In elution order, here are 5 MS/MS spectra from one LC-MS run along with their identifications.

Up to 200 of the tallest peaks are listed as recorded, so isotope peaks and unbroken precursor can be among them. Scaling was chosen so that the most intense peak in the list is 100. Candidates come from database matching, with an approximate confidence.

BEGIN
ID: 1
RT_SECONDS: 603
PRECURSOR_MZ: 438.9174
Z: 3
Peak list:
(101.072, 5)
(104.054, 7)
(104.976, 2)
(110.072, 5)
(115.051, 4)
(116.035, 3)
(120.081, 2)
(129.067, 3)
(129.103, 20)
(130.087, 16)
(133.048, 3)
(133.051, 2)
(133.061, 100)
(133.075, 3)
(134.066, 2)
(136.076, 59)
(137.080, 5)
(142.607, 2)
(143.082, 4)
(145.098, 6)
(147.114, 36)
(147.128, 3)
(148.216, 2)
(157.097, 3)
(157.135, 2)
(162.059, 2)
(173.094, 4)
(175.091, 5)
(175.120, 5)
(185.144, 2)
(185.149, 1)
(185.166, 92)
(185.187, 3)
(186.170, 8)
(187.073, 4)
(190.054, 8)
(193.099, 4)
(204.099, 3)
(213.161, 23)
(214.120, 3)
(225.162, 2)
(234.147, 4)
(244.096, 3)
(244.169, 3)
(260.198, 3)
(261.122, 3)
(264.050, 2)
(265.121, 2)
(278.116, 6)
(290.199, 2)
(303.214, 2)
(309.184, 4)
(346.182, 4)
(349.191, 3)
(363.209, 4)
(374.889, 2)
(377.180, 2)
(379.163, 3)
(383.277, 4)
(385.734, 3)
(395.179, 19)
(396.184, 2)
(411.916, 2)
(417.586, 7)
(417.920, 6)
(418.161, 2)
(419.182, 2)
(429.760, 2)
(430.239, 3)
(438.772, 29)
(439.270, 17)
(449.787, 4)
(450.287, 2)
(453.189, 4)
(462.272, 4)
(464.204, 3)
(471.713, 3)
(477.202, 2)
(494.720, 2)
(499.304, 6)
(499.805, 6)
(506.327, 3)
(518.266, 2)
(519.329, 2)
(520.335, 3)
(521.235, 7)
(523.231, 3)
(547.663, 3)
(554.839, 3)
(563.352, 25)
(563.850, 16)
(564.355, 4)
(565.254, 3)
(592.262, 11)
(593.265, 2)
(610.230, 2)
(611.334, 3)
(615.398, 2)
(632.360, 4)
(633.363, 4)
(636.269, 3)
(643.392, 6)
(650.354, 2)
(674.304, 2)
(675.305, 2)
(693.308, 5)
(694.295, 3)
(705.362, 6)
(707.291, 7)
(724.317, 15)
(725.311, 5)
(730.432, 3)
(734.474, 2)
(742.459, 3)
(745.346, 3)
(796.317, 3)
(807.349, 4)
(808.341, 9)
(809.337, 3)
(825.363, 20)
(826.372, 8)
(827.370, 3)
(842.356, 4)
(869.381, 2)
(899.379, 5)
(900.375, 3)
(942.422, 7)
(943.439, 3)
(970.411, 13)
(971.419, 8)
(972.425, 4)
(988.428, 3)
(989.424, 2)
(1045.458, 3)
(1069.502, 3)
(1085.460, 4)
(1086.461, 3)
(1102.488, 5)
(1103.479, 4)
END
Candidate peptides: {"[Acetyl]-M[Oxidation]NIRPSAAIRK": "90%"}
Elemental formula: C55H99N19O16S; Monoisotopic mass: 1313.7238 Da; Precursor mass error: +5.0 ppm; Taxon: Acididesulfobacillus acetoxydans; Measured neutral mass: 1313.730 Da
Interpreted peaks:
  104.054 Imm-M
  129.103 y1-H2O
  130.087 y1-NH3
  147.114 y1
  162.059 a1
  190.054 b1
  244.169 y4++
  303.214 y2
  417.586 precursor-CH4SO+++
  417.920 precursor-CH4SO+++ M+1
  449.787 y8++
  450.287 y8++ M+1
  506.327 y9++
  554.839 y10-NH3++
  563.352 y10++
  563.850 y10++ M+1
  564.355 y10++ M+2
  742.459 y7

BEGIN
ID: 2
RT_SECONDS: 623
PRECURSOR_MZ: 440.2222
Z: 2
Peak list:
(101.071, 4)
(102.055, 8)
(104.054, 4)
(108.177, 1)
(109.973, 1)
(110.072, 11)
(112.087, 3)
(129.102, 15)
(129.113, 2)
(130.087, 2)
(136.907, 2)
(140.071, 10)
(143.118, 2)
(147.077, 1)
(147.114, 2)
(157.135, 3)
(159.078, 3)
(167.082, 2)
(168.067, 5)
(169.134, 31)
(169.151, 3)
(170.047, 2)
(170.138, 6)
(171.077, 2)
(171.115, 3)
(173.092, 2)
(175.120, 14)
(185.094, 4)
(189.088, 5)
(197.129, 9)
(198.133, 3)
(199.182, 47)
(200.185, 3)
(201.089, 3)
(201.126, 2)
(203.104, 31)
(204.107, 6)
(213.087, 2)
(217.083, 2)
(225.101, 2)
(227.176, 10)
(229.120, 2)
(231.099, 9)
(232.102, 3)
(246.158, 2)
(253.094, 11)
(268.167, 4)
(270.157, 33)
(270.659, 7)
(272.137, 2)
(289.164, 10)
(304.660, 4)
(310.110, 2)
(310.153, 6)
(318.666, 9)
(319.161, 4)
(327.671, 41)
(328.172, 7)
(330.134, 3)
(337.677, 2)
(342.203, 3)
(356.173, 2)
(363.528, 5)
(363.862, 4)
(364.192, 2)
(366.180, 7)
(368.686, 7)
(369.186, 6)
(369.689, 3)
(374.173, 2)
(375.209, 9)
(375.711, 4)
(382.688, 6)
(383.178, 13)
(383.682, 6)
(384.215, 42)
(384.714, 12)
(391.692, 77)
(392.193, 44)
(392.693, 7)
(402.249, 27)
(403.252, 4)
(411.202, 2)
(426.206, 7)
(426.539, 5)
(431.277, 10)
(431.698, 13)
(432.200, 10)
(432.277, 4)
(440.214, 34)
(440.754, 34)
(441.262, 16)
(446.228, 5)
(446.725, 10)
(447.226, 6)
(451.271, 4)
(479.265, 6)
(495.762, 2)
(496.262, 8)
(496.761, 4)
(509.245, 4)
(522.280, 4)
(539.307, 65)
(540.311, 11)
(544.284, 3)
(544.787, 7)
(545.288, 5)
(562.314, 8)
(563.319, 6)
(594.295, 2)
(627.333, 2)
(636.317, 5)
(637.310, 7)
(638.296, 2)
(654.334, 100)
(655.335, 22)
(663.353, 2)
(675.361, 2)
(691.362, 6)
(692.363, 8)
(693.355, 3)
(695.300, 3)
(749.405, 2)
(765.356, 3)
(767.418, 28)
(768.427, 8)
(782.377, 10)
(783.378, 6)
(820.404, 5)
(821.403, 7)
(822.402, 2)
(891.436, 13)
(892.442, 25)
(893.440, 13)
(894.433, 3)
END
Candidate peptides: {"TAAM[Oxidation]SLNR": "90%"}
Elemental formula: C34H62N12O13S; Monoisotopic mass: 878.4280 Da; Precursor mass error: +2.1 ppm; Taxon: Acididesulfobacillus acetoxydans; Measured neutral mass: 878.430 Da
Interpreted peaks:
  104.054 Imm-M
  112.087 Imm-R-NH3
  129.113 Imm-R
  173.092 b2
  175.120 y1
  272.137 y2-NH3
  289.164 y2
  318.666 y5++
  402.249 y3
  403.252 y3 M+1
  636.317 y5
Probably co-isolated: TEPVAEEMGKAR/3 at m/z 439.89, with b2 231.099, y2 246.158, y4 431.277, y5 562.314, y6 691.362, y7 820.404, y8 891.436

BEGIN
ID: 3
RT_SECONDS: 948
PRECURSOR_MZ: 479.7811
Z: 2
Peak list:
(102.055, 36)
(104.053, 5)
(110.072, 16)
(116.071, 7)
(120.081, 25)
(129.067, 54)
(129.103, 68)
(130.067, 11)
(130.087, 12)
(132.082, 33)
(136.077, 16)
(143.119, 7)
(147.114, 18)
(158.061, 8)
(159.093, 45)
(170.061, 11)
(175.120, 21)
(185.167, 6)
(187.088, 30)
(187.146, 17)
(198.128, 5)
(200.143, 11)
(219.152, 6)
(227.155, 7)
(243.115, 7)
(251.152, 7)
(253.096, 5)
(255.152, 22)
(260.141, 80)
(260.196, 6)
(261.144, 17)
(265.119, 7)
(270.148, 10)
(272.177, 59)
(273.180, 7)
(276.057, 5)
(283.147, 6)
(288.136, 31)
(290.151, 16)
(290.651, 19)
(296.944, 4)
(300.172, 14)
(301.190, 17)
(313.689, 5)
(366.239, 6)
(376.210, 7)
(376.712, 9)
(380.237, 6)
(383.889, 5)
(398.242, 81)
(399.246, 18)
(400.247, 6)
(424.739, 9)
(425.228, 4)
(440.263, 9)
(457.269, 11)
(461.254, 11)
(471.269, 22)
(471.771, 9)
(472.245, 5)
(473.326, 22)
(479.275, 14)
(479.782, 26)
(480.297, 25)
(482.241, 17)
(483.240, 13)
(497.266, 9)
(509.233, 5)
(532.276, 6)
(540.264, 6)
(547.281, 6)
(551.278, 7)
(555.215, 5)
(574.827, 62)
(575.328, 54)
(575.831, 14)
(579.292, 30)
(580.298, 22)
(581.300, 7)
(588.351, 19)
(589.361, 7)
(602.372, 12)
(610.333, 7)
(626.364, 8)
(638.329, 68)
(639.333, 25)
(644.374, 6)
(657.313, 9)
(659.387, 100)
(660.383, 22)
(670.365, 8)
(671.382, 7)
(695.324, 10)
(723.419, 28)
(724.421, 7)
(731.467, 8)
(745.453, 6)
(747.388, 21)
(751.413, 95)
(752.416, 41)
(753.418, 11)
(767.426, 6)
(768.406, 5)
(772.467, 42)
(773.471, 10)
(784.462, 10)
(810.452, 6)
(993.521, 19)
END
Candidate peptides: {"WLADGRLK": "99%"}
Elemental formula: C44H71N13O11; Monoisotopic mass: 957.5396 Da; Precursor mass error: +8.4 ppm; Taxon: Acididesulfobacillus acetoxydans; Measured neutral mass: 957.548 Da
Interpreted peaks:
  129.103 y1-H2O
  130.087 y1-NH3
  147.114 y1
  159.093 Imm-W
  260.196 y2
  272.177 a2
  273.180 a2 M+1
  300.172 b2
  471.269 precursor-NH3++
  471.771 precursor-NH3++ M+1
  473.326 y4
  479.782 precursor++
  588.351 y5
  659.387 y6
  772.467 y7
  773.471 y7 M+1

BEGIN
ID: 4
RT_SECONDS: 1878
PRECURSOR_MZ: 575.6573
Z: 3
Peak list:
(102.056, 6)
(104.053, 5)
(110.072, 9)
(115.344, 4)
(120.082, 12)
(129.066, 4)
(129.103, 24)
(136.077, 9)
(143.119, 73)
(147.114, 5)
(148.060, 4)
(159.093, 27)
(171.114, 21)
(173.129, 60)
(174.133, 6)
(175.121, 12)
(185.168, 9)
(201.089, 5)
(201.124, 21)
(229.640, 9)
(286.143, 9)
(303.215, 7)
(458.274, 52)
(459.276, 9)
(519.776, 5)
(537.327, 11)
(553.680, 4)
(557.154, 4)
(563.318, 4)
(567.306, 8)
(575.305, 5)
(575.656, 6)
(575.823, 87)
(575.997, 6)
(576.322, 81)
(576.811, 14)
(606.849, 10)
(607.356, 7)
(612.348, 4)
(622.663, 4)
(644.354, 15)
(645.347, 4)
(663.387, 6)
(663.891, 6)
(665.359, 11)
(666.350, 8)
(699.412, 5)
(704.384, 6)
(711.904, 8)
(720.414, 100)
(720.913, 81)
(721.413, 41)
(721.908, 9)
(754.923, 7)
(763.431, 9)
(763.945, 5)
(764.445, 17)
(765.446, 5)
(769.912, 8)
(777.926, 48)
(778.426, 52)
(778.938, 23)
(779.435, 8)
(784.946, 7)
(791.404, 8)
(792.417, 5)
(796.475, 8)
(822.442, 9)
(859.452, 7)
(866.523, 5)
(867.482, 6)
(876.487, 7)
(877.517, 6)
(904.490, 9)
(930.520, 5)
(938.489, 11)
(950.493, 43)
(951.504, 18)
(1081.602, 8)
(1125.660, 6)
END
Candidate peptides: {"GIDPIRTLSQWPSVR": "90%"}
Elemental formula: C77H125N23O22; Monoisotopic mass: 1723.9370 Da; Precursor mass error: +7.6 ppm; Taxon: Acididesulfobacillus acetoxydans; Measured neutral mass: 1723.950 Da
Interpreted peaks:
  143.119 a2
  159.093 Imm-W
  171.114 b2
  173.129 internal LS-CO
  174.133 internal LS-CO M+1
  175.121 y1
  201.124 internal LS
  229.640 y4++
  286.143 b3
  458.274 y4
  459.276 y4 M+1
  575.656 precursor+++
  644.354 y5
  711.904 y12-NH3++
  720.414 y12++
  720.913 y12++ M+1
  721.413 y12++ M+2
  721.908 y12++ M+3
  777.926 y13++
  778.426 y13++ M+1
  859.452 y7
  866.523 b8
  1081.602 b10

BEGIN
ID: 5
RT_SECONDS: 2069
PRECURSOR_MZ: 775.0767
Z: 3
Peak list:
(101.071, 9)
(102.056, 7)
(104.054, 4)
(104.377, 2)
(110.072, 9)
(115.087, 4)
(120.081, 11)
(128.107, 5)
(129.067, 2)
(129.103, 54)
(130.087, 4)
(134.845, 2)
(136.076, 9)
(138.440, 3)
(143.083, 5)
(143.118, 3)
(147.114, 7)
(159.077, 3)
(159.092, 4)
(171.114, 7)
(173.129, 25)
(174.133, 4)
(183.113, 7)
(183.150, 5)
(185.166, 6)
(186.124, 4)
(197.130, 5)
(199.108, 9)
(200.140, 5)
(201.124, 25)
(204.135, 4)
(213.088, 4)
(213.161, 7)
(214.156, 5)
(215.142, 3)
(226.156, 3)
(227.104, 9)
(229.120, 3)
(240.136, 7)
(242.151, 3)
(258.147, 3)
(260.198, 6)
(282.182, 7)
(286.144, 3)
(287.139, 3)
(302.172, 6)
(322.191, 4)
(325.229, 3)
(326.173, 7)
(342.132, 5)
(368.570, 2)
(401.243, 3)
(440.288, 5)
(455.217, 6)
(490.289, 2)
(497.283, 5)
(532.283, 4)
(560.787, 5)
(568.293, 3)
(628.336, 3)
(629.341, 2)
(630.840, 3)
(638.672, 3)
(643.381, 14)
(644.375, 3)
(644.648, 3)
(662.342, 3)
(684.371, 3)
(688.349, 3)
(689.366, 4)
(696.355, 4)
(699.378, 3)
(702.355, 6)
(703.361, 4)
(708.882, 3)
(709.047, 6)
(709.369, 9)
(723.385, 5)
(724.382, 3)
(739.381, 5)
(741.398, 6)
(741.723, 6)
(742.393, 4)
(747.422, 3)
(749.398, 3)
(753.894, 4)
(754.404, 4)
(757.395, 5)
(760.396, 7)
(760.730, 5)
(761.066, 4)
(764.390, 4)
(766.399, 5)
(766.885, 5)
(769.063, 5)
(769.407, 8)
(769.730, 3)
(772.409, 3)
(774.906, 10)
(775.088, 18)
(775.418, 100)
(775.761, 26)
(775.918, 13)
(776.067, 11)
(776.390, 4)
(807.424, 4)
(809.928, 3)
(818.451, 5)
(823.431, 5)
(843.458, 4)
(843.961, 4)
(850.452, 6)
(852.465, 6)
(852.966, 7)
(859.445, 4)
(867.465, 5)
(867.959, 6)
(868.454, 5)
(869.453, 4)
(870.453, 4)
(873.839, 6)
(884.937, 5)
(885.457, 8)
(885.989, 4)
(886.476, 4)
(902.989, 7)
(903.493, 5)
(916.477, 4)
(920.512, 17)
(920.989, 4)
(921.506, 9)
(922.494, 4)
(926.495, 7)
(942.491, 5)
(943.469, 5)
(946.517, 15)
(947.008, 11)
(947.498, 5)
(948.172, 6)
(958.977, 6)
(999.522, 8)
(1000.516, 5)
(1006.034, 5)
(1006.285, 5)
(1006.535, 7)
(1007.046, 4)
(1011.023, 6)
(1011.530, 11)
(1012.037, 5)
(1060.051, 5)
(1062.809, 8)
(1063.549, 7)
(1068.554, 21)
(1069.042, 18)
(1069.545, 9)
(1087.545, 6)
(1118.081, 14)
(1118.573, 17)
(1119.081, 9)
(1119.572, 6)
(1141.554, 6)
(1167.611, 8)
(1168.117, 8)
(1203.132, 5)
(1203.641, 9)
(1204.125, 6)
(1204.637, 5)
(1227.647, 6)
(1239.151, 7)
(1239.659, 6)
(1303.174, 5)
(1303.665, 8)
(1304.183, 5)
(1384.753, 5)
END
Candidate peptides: {"TPKLDELEHGPWPSFVTEIK": "90%"}
Elemental formula: C108H163N25O32; Monoisotopic mass: 2322.1896 Da; Precursor mass error: +8.0 ppm; Taxon: Acididesulfobacillus acetoxydans; Measured neutral mass: 2322.208 Da
Interpreted peaks:
  102.056 Imm-E
  110.072 Imm-H
  120.081 Imm-F
  129.103 y1-H2O
  130.087 y1-NH3
  147.114 y1
  159.092 Imm-W
  171.114 a2
  199.108 b2
  260.198 y2
  440.288 b4
  490.289 y4
  532.283 b9++
  560.787 b10++
  630.840 y11++
  702.355 b12++
  769.063 precursor-H2O+++
  769.407 precursor-NH3+++
  920.512 y8
  926.495 b8
  958.977 b17-H2O++
  1063.549 b9
  1203.641 y10
  1204.637 y10 M+1

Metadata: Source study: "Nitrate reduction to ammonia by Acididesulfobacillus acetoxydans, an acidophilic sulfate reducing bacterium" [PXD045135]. Sample organism: Acididesulfobacillus acetoxydans. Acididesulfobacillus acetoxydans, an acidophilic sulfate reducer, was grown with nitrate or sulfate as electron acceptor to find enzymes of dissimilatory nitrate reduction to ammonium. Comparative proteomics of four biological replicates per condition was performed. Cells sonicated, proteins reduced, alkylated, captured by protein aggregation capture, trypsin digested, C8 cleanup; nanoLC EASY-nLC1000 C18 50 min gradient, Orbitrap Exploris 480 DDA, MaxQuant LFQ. Sample details: strain: DSM 29876; material: cells; medium: anoxic basal medium with glycerol and yeast extract; time: mid-exponential phase; treatment: sulfate as electron acceptor (20 mM sulfate). Digest: trypsin. The mass spectrometer used was Orbitrap Exploris 480, with HCD as the fragmentation method.